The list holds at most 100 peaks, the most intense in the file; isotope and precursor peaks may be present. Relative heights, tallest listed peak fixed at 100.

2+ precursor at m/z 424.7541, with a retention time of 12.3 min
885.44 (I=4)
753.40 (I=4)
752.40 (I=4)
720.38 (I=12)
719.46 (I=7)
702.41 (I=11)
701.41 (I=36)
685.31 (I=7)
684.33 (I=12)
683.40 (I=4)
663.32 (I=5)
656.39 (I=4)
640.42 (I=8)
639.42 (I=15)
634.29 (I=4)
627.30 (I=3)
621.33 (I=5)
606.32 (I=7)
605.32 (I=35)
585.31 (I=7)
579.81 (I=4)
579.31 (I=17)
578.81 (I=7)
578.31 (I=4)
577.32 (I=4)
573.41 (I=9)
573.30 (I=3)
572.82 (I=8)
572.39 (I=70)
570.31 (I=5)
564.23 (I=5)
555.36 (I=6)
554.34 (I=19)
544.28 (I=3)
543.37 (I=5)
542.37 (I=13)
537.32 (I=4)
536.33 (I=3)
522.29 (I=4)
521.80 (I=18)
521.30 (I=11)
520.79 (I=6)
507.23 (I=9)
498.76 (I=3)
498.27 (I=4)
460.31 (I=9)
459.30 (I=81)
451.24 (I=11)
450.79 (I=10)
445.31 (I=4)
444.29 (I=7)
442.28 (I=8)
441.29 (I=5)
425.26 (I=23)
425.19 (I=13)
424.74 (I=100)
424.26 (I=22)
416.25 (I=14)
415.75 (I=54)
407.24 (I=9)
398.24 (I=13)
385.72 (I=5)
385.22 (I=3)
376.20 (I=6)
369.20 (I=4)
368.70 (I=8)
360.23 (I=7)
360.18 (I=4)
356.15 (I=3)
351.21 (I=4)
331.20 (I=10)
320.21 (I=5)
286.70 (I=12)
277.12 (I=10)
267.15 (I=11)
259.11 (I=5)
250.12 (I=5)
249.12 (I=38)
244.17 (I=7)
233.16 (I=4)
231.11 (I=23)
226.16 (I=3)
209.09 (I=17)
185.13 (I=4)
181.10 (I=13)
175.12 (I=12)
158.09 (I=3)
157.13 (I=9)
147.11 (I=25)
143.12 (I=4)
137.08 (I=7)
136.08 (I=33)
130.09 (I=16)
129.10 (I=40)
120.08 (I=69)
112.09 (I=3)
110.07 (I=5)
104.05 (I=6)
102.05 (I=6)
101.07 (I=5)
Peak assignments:
147.11,y1
459.30,y4
572.39,y5
286.70,y5^2
719.46,y6
360.23,y6^2
277.12,b2
129.10,y1-H2O
130.09,y1-NH3
441.29,y4-H2O
442.28,y4-NH3
555.36,y5-NH3
259.11,b2-H2O
585.31,b5-H2O
102.05,a1
249.12,a2
415.75,prec-H2O^2
112.09,Imm-R-NH3
120.08,Imm-F
250.12,a2+i
416.25,prec-H2O^2+i
460.31,y4+i
Call: EFIGRVK - almost certain
Modified residues: none; Molecular formula: C39H65N11O10; Theoretical neutral mass: 847.4916 Da; Species: Akkermansia muciniphila; Neutral mass: 847.494 Da

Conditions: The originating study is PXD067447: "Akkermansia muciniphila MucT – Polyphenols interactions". The sample comes from Akkermansia muciniphila ATCC BAA-835. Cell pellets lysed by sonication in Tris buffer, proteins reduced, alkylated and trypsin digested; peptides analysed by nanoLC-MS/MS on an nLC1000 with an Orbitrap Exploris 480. Digestion was done with trypsin. Tandem mass spectra were obtained on Orbitrap Exploris 480 by means of HCD fragmentation.